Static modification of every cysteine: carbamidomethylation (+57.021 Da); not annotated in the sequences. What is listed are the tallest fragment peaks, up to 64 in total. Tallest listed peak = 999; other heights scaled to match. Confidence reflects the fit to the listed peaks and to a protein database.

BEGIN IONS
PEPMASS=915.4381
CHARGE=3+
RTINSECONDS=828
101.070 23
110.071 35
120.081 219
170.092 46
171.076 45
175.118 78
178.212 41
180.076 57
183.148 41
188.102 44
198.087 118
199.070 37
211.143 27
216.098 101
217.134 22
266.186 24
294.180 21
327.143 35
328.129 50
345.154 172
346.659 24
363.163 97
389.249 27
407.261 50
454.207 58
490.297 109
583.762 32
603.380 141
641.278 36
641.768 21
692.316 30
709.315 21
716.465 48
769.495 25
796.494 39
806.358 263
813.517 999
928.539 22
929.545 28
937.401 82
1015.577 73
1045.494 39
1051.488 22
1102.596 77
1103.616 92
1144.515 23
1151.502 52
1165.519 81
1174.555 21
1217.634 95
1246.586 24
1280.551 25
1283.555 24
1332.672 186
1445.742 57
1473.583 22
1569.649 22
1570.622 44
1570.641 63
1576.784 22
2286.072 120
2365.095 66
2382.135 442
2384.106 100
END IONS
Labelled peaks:
175.118	y1
389.249	y3
490.297	y4
603.380	y5
716.465	y6
813.517	y7
407.261	y7^2
928.539	y8
1015.577	y9
1217.634	y11
1332.672	y12
1445.742	y13
1576.784	y14
2382.135	y21
216.098	b2
363.163	b3
796.494	y7-NH3
2365.095	y21-NH3
198.087	b2-H2O
199.070	b2-NH3
345.154	b3-H2O
641.278	b11-H2O^2
641.768	b11-NH3^2
101.070	a1
188.102	a2
183.148	internal PI-CO
211.143	internal PI
294.180	internal PPV
454.207	internal PPVC
692.316	internal PPVCTH
110.071	imm(H)
120.081	imm(F)
Interpretation: QSFPPVCTHNMLDDSSDPILTTIR
Reliability: 99%
Chemical formula: C117H186N32O40S2
Calculated monoisotopic mass: 2743.2946 Da
Mass error: -0.8 ppm
Matched intensity: 68%
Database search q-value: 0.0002
Residues whose order the peaks leave open: Q1-S2, P4-N10, D14-S15, T22-I23

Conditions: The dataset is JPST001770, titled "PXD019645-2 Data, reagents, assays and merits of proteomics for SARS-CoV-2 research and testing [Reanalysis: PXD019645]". The peptides result from digestion with trypsin. Data acquired on Orbitrap Fusion Lumos.